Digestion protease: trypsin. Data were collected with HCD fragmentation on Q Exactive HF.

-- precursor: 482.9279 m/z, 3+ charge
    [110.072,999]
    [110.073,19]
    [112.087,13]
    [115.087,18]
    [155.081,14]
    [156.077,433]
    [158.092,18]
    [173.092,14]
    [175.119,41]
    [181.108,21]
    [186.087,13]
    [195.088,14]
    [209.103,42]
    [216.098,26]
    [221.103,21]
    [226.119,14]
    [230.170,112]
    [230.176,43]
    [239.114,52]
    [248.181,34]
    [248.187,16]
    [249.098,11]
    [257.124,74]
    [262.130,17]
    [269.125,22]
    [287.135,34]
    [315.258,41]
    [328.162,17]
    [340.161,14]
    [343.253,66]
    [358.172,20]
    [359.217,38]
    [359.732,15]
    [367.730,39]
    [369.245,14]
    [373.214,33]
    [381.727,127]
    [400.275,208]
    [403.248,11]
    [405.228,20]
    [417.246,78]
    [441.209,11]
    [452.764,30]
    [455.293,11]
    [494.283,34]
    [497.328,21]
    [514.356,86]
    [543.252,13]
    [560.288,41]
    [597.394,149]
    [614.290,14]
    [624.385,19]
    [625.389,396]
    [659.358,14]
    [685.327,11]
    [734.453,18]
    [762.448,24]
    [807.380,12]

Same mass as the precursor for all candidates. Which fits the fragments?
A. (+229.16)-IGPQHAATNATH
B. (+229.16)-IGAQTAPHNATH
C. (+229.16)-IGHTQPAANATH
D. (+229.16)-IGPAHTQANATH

Best fit: A
The number of matched b and y ions is 14 for A, 5 for B, 5 for C and 6 for D.

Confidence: confident
Annotated peaks: 156.08 = y1 +H; 257.12 = y2 +T; 328.16 = y3 +A; 543.25 = y5 +TN; 614.29 = y6 +A; 685.33 = y7 +A; 343.25 = b1 +(+229.16)-I; 400.28 = b2 +G; 497.33 = b3 +P; 625.39 = b4 +Q; 762.45 = b5 +H; 381.73 = b5(2+); 417.25 = b6(2+) +A; 452.76 = b7(2+) +A; 239.11 = y2-18; 373.21 = b5-17(2+); 494.28 = b8-18(2+); 315.26 = a1; 597.39 = a4; 734.45 = a5; 155.08 = internal-GP; 158.09 = internal-NA-28; 173.09 = internal-AT; 181.11 = internal-HA-28; 186.09 = internal-NA; 209.10 = internal-HA; 216.10 = internal-TN; 226.12 = internal-PQ; 269.13 = internal-ATN-18; 287.14 = internal-ATN; 358.17 = internal-AATN; 110.07 = immonium H; 230.17 = cleaved tag